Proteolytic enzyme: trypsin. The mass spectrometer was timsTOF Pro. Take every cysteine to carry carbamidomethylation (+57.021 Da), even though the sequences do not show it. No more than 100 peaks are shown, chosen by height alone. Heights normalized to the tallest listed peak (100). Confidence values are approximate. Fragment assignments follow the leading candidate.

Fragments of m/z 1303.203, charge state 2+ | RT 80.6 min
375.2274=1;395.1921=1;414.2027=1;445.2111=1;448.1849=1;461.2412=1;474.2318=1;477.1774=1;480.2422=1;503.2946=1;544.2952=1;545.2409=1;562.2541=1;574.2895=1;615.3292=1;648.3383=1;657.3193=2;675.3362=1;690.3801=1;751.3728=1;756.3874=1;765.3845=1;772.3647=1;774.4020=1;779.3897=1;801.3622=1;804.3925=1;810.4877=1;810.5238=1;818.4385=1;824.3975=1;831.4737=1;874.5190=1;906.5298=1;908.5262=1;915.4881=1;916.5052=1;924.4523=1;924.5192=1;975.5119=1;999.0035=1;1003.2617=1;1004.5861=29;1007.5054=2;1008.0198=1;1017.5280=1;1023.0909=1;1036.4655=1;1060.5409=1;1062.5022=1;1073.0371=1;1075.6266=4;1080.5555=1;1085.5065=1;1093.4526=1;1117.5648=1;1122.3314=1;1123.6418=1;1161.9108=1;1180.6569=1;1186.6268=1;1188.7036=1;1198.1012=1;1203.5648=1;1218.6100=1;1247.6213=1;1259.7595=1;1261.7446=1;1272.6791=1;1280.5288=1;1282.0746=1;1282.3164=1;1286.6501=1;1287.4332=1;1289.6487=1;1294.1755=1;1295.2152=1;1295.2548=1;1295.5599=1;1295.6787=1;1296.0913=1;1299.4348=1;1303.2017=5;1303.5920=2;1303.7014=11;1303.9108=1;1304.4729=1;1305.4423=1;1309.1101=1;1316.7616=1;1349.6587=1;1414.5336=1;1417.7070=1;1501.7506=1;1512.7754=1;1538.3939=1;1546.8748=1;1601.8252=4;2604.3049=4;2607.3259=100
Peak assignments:
mz,ion
1004.5861,y9
1303.7014,prec++ isotope
1303.2017,prec++
1601.8252,b17
1075.6266,y10
657.3193,b6-H2O
1316.7616,y13
810.4877,y7
1294.1755,prec-H2O++
1060.5409,b10
562.2541,b5
503.2946,y4
774.4020,b7
1218.6100,b12
675.3362,b6
756.3874,b7-H2O
1259.7595,y12
1188.7036,y11
1289.6487,b13
1117.5648,b11
1417.7070,b15
1512.7754,b16-H2O
916.5052,y19++
Putative IDs:
1. TMDTLLVAQSGTAGALAPPPPIQTVR	0.60